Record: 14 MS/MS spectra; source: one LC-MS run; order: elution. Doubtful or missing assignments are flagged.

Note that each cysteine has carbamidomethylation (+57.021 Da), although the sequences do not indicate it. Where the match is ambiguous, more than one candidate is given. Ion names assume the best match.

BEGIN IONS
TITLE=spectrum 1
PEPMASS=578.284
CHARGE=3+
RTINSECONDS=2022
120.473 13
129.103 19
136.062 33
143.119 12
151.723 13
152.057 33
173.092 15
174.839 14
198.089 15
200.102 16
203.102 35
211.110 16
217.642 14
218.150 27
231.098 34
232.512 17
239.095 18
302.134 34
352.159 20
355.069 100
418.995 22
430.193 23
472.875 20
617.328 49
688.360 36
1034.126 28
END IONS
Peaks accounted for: y(1)-H2O+ (129.10), a(2)+ (203.10), y(2)+ (218.15), b(2)+ (231.10), b(3)+ (302.13), b(4)+ (430.19), y(6)+ (617.33), y(7)+ (688.36)
Ranked matches:
1. TEAQVQSTAEAGQDVAK (prob. 90%)

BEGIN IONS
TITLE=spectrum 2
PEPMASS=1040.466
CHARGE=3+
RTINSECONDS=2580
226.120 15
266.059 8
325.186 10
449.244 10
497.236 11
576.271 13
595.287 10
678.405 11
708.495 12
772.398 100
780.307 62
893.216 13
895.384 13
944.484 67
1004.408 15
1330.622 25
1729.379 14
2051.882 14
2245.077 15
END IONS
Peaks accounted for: internal-APVG (325.19), y(5)+ (576.27), y(7)+ (772.40), b(13)-H2O++ (780.31), b(15)++ (895.38), y(9)+ (944.48), b(8)+ (1004.41), y(12)+ (1330.62)
Ranked matches:
1. DENEIEHHNEENSLVEQETAPVGQESR (prob. 60%)
2. other (prob. 40%)

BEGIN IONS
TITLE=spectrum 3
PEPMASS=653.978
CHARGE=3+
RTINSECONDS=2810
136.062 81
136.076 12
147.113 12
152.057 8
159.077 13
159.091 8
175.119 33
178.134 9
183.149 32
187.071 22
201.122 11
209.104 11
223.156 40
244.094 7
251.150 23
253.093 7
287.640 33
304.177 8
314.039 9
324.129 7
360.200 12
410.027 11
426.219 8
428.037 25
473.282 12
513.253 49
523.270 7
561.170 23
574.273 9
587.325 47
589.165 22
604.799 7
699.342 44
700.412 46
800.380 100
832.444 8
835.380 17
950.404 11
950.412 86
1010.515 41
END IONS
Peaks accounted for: Imm-W (159.09), y(1)+ (175.12), internal-AH (209.10), a(2)+ (223.16), b(2)+ (251.15), internal-HD (253.09), b(5)++ (287.64), b(3)-H2O+ (304.18), internal-AHD (324.13), y(3)+ (426.22), y(4)+ (513.25), b(5)+ (574.27), y(6)+ (800.38), b(7)+ (835.38), b(8)+ (950.41), y(8)+ (1010.52)
Ranked matches:
1. HIAHDFNDPLTWSHNR (prob. 99%)

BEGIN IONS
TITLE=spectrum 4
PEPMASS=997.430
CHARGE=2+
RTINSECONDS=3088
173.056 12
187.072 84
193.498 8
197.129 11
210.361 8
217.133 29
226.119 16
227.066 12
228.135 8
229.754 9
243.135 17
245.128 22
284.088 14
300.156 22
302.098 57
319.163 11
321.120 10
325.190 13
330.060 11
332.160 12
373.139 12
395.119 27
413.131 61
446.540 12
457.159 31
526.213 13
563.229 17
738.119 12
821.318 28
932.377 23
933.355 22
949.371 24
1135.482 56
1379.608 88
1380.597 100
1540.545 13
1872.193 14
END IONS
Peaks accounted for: internal-DG (173.06), internal-GE (187.07), internal-PF-CO (217.13), b(2)-H2O+ (227.07), internal-VQ (228.14), internal-EL (243.14), internal-PF (245.13), b(3)-H2O+ (284.09), internal-GEL (300.16), b(3)+ (302.10), y(3)+ (319.16), internal-PFS (332.16), b(4)-H2O+ (413.13), b(5)-H2O+ (526.21), y(5)+ (563.23), y(7)+ (821.32), y(8)+ (949.37), y(10)+ (1135.48), y(12)+ (1379.61)
Ranked matches:
1. EDGELAPFSVQEEDEGDK (prob. 90%)

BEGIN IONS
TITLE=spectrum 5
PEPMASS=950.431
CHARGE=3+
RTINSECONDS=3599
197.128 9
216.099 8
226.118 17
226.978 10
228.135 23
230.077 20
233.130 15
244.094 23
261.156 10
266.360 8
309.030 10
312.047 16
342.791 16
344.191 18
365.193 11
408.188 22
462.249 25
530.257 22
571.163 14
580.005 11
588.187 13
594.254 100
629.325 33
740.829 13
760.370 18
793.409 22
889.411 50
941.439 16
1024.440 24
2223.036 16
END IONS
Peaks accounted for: b(2)+ (230.08), y(2)+ (261.16), y(3)-CH4SO+ (344.19), internal-VHQ (365.19), y(3)+ (408.19), y(5)-CH4SO+ (530.26), b(5)-NH3+ (571.16), b(5)+ (588.19), y(5)+ (594.25), y(6)-CH4SO+ (629.33), b(13)-NH3++ (740.83), y(8)-CH4SO+ (889.41), y(9)+ (1024.44)
Ranked matches:
1. DNDNEVPVHQVSYTNLAEMVGEM(ox)NK (prob. 90%)

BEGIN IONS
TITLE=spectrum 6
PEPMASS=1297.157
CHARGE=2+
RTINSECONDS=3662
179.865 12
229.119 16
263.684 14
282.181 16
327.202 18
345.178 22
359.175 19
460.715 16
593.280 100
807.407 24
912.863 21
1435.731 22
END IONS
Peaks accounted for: b(2)+ (229.12), internal-NLV (327.20), y(3)-H2O+ (345.18), internal-MNL (359.18), y(5)+ (593.28), y(7)+ (807.41), y(14)+ (1435.73)
Ranked matches:
1. VEMNLVTSQGVGQSIGSVTITETDK (prob. 60%)
2. other (prob. 40%)

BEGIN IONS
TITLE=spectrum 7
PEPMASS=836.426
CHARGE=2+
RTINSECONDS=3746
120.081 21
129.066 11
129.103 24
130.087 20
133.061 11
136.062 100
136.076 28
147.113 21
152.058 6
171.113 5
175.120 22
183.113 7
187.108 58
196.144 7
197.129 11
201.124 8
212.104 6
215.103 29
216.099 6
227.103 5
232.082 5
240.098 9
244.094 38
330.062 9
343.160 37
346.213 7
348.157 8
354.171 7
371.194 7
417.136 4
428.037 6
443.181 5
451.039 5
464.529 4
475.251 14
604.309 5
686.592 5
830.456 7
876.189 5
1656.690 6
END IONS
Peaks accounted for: y(1)-H2O+ (129.10), y(1)-NH3+ (130.09), y(1)+ (147.11), a(2)+ (187.11), b(2)+ (215.10), b(3)+ (343.16), y(3)+ (346.21), internal-QLE (371.19), y(4)+ (475.25), y(7)+ (830.46)
Ranked matches:
1. DVQLEQELLEEAQK (prob. 90%)

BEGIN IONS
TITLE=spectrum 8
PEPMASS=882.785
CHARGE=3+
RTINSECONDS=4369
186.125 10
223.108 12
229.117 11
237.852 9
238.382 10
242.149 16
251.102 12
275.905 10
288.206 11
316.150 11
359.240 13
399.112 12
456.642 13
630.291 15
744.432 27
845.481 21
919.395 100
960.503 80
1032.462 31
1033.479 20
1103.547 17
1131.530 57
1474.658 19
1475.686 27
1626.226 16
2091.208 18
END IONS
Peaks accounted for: internal-ID (229.12), internal-AVA (242.15), y(2)+ (288.21), internal-VDT (316.15), y(3)+ (359.24), y(8)+ (744.43), y(9)+ (845.48), b(9)+ (919.40), y(10)+ (960.50), b(10)+ (1032.46), a(11)+ (1103.55), b(11)+ (1131.53), b(14)+ (1474.66)
Ranked matches:
1. RAEGDGEGFIVIDDLVDTGGTAVAIR (prob. 90%)

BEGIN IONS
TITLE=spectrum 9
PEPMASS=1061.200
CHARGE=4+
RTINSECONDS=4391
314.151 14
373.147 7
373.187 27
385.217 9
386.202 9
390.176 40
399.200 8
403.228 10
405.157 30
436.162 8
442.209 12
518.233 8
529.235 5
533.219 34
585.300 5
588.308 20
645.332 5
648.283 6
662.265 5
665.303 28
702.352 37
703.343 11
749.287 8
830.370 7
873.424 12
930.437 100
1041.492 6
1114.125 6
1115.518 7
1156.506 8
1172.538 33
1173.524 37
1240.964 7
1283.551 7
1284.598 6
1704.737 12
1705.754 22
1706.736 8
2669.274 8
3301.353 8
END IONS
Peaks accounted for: b(3)-NH3+ (373.15), internal-PFQ (373.19), y(3)-H2O+ (385.22), y(3)-NH3+ (386.20), b(3)+ (390.18), y(3)+ (403.23), internal-PFC (405.16), internal-FCQ (436.16), b(4)+ (518.23), internal-PFCQ (533.22), y(5)+ (588.31), y(6)+ (645.33), b(5)-NH3+ (648.28), b(5)+ (665.30), y(7)+ (702.35), y(9)+ (873.42), y(10)+ (930.44), y(12)+ (1115.52), y(13)+ (1172.54), y(17)+ (1704.74), y(17)+ isotope (1705.75)
Ranked matches:
1. NFQQFFGDDSPFCQEGSPFQSSPFCQGGQGGNGGGQQQK (prob. 90%)

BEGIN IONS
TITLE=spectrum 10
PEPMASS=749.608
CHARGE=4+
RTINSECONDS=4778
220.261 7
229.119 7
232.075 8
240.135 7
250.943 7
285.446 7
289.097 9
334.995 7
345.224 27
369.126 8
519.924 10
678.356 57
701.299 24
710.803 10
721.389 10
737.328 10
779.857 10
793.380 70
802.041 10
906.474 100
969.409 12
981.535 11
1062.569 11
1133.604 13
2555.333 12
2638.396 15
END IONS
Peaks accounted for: internal-ID (229.12), internal-CA (232.08), b(3)+ (240.14), internal-CAG (289.10), y(3)+ (345.22), y(6)+ (678.36), b(14)-H2O++ (701.30), y(7)+ (793.38), y(8)+ (906.47), y(10)+ (1062.57), y(11)+ (1133.60)
Ranked matches:
1. APAMM(ox)AGHSLGEYSALVCAGVIDFADAVR (prob. 45%)
2. APAM(ox)MAGHSLGEYSALVCAGVIDFADAVR (prob. 40%)
The peaks do not settle the modification site.

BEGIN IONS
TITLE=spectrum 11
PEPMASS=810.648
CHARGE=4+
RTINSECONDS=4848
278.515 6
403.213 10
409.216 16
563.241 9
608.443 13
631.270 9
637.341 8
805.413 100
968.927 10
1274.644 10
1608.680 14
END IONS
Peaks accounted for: y(7)++ (403.21), y(3)+ (409.22), b(6)-H2O+ (631.27), y(5)+ (637.34), y(7)+ (805.41)
Ranked matches:
1. EFAEATGIDSLAVAIGTAHGMYASAPALDFSR (prob. 60%)
2. other (prob. 40%)

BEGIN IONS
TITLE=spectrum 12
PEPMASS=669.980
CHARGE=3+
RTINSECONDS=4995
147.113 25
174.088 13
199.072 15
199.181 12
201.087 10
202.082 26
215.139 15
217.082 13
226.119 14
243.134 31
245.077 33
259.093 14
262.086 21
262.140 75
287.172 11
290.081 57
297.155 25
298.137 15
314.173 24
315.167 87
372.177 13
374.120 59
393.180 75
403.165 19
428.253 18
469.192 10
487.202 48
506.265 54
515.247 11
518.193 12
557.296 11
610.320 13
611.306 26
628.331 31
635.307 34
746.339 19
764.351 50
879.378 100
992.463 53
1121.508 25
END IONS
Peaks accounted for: y(1)+ (147.11), a(2)+ (174.09), internal-EA (201.09), b(2)+ (202.08), internal-IE-CO (215.14), internal-DE-CO (217.08), internal-IE (243.13), internal-DE (245.08), internal-EE (259.09), internal-CE-CO (262.09), y(2)+ (262.14), a(3)+ (287.17), internal-CE (290.08), b(3)-H2O+ (297.16), b(3)-NH3+ (298.14), internal-IEA (314.17), b(3)+ (315.17), internal-EEL (372.18), internal-DEE (374.12), y(3)+ (393.18), internal-CEL (403.17), b(4)+ (428.25), internal-ELDE (487.20), y(4)+ (506.27), internal-CELD (518.19), b(5)+ (557.30), b(6)-H2O+ (610.32), b(6)-NH3+ (611.31), b(6)+ (628.33), y(5)+ (635.31), y(6)-H2O+ (746.34), y(6)+ (764.35), y(7)+ (879.38), y(8)+ (992.46), y(9)+ (1121.51)
Ranked matches:
1. NSLIEAVCELDEELMDK (prob. 99%)

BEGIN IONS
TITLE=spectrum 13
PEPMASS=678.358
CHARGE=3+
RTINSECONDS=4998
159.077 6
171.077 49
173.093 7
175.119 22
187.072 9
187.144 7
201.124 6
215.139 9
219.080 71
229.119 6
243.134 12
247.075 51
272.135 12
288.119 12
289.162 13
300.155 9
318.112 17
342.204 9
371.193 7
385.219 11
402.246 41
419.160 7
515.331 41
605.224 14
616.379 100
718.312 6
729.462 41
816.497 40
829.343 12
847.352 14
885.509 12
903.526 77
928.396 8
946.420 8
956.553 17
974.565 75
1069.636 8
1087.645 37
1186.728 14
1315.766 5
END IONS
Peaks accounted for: internal-TG (159.08), internal-AT (173.09), y(1)+ (175.12), internal-GE (187.07), internal-LT-CO (187.14), internal-SL (201.12), internal-LT (215.14), a(2)+ (219.08), internal-EV (229.12), internal-EI (243.13), b(2)+ (247.08), y(2)-NH3+ (272.14), internal-TGE (288.12), y(2)+ (289.16), internal-GEI (300.16), b(3)+ (318.11), internal-IEV (342.20), y(3)-NH3+ (385.22), y(3)+ (402.25), b(4)+ (419.16), y(4)+ (515.33), b(6)+ (605.22), y(5)+ (616.38), b(7)+ (718.31), y(6)+ (729.46), y(7)+ (816.50), b(8)-H2O+ (829.34), b(8)+ (847.35), y(8)-H2O+ (885.51), y(8)+ (903.53), b(9)+ (946.42), y(9)-H2O+ (956.55), y(9)+ (974.57), y(10)-H2O+ (1069.64), y(10)+ (1087.65), y(11)+ (1186.73), y(12)+ (1315.77)
Ranked matches:
1. DMATGEIEVLASSLTIINR (prob. 99%)

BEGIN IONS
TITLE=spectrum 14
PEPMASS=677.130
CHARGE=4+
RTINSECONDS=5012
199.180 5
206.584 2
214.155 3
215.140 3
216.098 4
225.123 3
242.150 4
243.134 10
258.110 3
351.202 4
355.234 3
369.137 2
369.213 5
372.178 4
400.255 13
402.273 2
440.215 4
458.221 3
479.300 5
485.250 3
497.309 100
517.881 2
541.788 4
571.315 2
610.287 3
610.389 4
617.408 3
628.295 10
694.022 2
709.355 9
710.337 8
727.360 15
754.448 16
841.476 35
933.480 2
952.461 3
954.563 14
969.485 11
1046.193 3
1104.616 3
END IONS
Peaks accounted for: a(2)+ (214.16), internal-LE-CO (215.14), internal-SGA (216.10), b(2)-NH3+ (225.12), b(2)+ (242.15), internal-LE (243.13), internal-EQ (258.11), internal-PPGV (351.20), internal-GAIL (355.23), y(8)-NH3++ (369.21), internal-LEE (372.18), y(4)+ (400.26), y(5)+ (497.31), b(5)-H2O+ (610.29), y(6)+ (610.39), b(5)+ (628.30), b(6)-H2O+ (709.36), b(6)-NH3+ (710.34), b(6)+ (727.36), y(8)+ (754.45), y(9)+ (841.48), b(8)-NH3+ (952.46), y(10)+ (954.56), b(8)+ (969.49)
Ranked matches:
1. QLEEQVLEIESGAILVISGSLPPGVK (prob. 90%)

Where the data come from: Proteomics-type runs of Bacillus samples. Conditions of this sample: organism: Bacillus sp. Enzymatic digestion was performed using trypsin.